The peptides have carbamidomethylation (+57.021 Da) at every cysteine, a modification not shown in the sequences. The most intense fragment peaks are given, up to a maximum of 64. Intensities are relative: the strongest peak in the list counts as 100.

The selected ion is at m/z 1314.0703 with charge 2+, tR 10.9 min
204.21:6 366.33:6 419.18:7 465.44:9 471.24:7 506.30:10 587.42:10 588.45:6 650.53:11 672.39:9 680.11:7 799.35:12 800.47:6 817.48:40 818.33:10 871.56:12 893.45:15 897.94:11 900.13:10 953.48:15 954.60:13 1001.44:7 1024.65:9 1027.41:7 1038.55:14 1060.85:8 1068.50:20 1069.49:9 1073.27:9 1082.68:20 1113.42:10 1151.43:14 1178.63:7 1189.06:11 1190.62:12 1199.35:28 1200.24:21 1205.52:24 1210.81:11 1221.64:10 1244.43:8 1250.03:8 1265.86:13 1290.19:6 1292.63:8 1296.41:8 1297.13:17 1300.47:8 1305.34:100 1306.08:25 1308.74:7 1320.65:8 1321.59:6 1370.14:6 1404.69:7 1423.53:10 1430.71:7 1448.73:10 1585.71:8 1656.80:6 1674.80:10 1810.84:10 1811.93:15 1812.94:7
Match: ETPHSHQPQHQDHDSSESGMLSR (0.99)
Modifications: none | Calculated monoisotopic mass: 2626.1215 Da | Precursor mass error: +1.7 ppm | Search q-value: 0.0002 | Protein's organism: Homo sapiens | Residues the ladder does not order: E1-T2, P3-H4, H6-Q7, P8-Q9, S15-E17, S18-G19, M20-R23
Fragment matches: 465.44 [b(4)], 506.30 [y(4)], 650.53 [y(6)], 799.35 [b(7)-H2O], 817.48 [b(7)], 818.33 [b(7) 13C], 953.48 [y(9)], 1038.55 [y(18)++], 1068.50 [y(10)], 1069.49 [y(10) 13C], 1199.35 [y(21)++], 1205.52 [y(11)], 1305.34 [p-H2O++], 1320.65 [y(12)], 1321.59 [y(12) 13C], 1404.69 [b(12)-H2O], 1430.71 [y(13)-H2O], 1448.73 [y(13)], 1585.71 [y(14)], 1656.80 [b(14)-H2O], 1674.80 [b(14)], 1810.84 [y(16)]

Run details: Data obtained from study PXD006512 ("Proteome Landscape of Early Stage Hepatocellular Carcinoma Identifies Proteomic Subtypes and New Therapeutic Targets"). The sample comes from Homo sapiens. Enzymatic digestion was performed using trypsin. The fragmentation method was HCD, and the measurements were made on Orbitrap Fusion. Fragment masses are of low resolution, good to about 0.5 m/z.